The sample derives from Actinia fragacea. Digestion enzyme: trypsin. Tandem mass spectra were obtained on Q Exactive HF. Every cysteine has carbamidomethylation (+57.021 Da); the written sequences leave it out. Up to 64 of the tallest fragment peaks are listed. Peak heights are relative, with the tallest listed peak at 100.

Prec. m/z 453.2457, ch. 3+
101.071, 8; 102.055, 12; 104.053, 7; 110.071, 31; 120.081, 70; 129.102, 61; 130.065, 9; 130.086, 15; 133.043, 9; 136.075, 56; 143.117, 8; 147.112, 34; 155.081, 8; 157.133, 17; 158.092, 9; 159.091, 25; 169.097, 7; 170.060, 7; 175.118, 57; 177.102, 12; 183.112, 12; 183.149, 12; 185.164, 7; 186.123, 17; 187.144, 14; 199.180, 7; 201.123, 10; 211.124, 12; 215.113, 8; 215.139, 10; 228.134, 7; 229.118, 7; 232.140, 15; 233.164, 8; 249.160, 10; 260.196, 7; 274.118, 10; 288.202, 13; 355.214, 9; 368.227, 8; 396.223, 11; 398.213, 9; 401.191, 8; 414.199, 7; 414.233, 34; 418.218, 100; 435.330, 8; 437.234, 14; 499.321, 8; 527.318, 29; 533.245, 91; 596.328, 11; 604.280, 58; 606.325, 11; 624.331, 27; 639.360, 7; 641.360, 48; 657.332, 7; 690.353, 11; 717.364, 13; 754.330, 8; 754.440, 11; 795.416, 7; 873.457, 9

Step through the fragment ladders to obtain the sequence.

Precursor record: m/z 453.2457 | charge 3+ | neutral mass 1356.715 Da.

y fragments, read from the C-terminus, starting with one water and one proton (19.018):
y1 175.118: +156.100 = R
y2 232.140: +57.022 = G
y3 418.218: +186.078 = W
y4 533.245: +115.027 = D
y5 604.280: +71.035 = A
y6 717.364: +113.084 = L/I
Beyond the last y ion, up to the whole peptide (MH+): 640.36 = a gap of unknown composition

For the b series, read from the N-terminus and start from a proton (1.007):
b(n) 414.233: +413.226 = a gap of unknown composition
b(n) 527.318: +113.085 = L/I
b(n) 641.360: +114.042 = N
b(n) 754.440: +113.080 = L/I

From these steps alone: [413.226]LNLADWGR. Each L may be isoleucine.

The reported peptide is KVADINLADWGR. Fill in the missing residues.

The gap of 413.226 is KVAD, calculated 413.227.
Calculated mass 1356.715 Da; observed 1356.715 Da.

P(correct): 99%
Labelled peaks:
158.092 y1-NH3
159.091 imm. W
175.118 y1
201.123 DI-CO internal
215.113 y2-NH3
228.134 IN internal
229.118 DI internal
232.140 y2
396.223 b4-H2O
401.191 y3-NH3
414.199 ADIN internal
414.233 b4
418.218 y3
499.321 a5
527.318 b5
533.245 y4
604.280 y5
624.331 b6-NH3
641.360 b6
717.364 y6
754.440 b7